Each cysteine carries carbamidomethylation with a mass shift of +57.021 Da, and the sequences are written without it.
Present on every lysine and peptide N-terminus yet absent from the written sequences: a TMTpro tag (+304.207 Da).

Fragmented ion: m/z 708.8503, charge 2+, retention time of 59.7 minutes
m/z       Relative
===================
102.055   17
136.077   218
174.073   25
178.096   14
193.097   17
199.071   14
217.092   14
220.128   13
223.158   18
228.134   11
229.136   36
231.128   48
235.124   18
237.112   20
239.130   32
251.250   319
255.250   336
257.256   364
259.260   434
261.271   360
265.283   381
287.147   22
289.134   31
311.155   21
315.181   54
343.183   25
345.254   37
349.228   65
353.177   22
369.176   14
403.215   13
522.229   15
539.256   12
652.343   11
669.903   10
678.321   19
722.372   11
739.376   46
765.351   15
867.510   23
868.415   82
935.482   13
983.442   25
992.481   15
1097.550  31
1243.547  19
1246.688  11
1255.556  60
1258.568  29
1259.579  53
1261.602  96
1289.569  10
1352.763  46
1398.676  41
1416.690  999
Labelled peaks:
539.256 → y5
652.343 → y6
739.376 → y7
868.415 → y8
983.442 → y9
678.321 → b3
765.351 → b4
935.482 → b6
992.481 → b7
522.229 → y5-NH3
1416.690 → p
102.055 → E immonium
136.077 → Y immonium
Plausible peptides:
* EDESLGGYSR (confidence 90%)
Modified residues: only the fixed ones | Precursor error: +0.5 ppm | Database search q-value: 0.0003 | Source protein: DnaJ homolog subfamily C member 17 (Dnajc17, G3HYR8) | Organism: Cricetulus griseus | Neutral mass: 1415.686 Da | Order not fixed by the main ion series: Y8-R10

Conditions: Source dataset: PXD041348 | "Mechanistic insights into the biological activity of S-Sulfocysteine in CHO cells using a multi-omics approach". Sample: Cricetulus griseus. Experimental condition: run type: fraction series; strain: CHO-K1 GS; material: cells; extract: tryptic peptides, high pH reversed-phase fraction; fraction: fraction 1. The proteins underwent trypsin digestion. MS instrument: timsTOF Pro.